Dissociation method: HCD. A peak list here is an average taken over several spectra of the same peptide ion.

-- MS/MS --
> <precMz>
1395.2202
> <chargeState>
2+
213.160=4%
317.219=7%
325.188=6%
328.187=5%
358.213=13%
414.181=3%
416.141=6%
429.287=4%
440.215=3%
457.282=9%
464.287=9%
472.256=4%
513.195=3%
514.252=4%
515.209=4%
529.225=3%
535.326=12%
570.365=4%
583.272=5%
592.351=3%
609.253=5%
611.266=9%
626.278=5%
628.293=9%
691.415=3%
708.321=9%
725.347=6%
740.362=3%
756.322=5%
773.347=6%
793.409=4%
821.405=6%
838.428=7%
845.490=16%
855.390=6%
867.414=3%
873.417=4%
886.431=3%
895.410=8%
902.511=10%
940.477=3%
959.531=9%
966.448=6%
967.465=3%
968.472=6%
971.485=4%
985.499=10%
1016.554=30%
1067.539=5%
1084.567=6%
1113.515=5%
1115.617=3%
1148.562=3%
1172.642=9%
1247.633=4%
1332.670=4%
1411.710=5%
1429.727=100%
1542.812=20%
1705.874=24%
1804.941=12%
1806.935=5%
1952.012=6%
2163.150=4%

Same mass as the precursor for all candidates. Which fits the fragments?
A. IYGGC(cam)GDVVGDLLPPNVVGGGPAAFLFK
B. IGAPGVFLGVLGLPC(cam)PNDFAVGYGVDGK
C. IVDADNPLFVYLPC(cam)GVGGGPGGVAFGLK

It's C: IVDADNPLFVYLPC(cam)GVGGGPGGVAFGLK.

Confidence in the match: 0.99
Peak assignments: {"213.160": "b2", "317.219": "y3", "325.188": "NPL internal", "328.187": "b3", "358.213": "PLF internal", "414.181": "PC(cam)GV internal", "416.141": "DADN internal", "440.215": "DNPL internal", "457.282": "PLFV internal", "464.287": "y4", "472.256": "NPLF internal", "514.252": "b5", "535.326": "y5", "611.266": "b6-NH3", "628.293": "b6", "691.415": "y7", "708.321": "b7-NH3", "725.347": "b7", "821.405": "b8-NH3", "838.428": "b8", "845.490": "y9", "902.511": "y10", "959.531": "y11", "968.472": "b9-NH3", "985.499": "b9", "1016.554": "y12", "1067.539": "b10-NH3", "1084.567": "b10", "1115.617": "y13", "1172.642": "y14", "1247.633": "b11", "1332.670": "y15", "1429.727": "y16", "1542.812": "y17", "1705.874": "y18", "1804.941": "y19", "1952.012": "y20"}